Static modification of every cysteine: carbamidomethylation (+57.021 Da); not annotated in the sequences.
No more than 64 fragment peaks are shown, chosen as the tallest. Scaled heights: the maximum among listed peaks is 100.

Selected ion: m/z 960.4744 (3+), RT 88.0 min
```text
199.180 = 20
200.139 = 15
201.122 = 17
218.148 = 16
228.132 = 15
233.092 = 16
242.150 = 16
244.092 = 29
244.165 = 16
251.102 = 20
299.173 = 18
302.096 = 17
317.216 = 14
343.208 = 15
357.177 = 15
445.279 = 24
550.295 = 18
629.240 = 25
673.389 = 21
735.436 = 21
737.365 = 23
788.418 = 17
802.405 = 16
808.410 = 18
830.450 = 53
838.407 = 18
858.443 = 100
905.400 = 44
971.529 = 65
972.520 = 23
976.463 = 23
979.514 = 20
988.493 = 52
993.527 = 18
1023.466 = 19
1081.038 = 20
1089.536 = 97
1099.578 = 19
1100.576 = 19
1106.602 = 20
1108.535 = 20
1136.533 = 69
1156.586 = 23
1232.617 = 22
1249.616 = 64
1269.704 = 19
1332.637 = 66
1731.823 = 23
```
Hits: {"YDPSAFRDAIIQGLNETEADLDQVAK": "90%"}
Precursor error: +1.0 ppm | Matched intensity: 43% | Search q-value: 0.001 | From protein: W2 domain-containing protein (DPMN_001993, A0A9D4MLZ7) | Position in protein: 78-103
Assignments:
```text
199.180 = 20 [?]
200.139 = 15 [y2-H2O+]
201.122 = 17 [y2-NH3+]
218.148 = 16 [y2+]
228.132 = 15 [?]
233.092 = 16 [?]
242.150 = 16 [?]
244.092 = 29 [?]
244.165 = 16 [?]
251.102 = 20 [a2+]
299.173 = 18 [int(IQG)]
302.096 = 17 [?]
317.216 = 14 [y3+]
343.208 = 15 [?]
357.177 = 15 [int(LNE)]
445.279 = 24 [y4+]
550.295 = 18 [?]
629.240 = 25 [?]
673.389 = 21 [y6+]
735.436 = 21 [?]
737.365 = 23 [?]
788.418 = 17 [y7+]
802.405 = 16 [?]
808.410 = 18 [?]
830.450 = 53 [?]
838.407 = 18 [?]
858.443 = 100 [?]
905.400 = 44 [?]
971.529 = 65 [?]
972.520 = 23 [?]
976.463 = 23 [?]
979.514 = 20 [?]
988.493 = 52 [y9+]
993.527 = 18 [?]
1023.466 = 19 [b9+]
1081.038 = 20 [?]
1089.536 = 97 [y10+]
1099.578 = 19 [?]
1100.576 = 19 [?]
1106.602 = 20 [?]
1108.535 = 20 [a10+]
1136.533 = 69 [b10+]
1156.586 = 23 [?]
1232.617 = 22 [b11-NH3+]
1249.616 = 64 [b11+]
1269.704 = 19 [?]
1332.637 = 66 [y12+]
1731.823 = 23 [?]
```

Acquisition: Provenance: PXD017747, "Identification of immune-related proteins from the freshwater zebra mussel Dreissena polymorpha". This sample is of Dreissena polymorpha origin. The digest was prepared with trypsin. Note that the instrument was Q Exactive HF.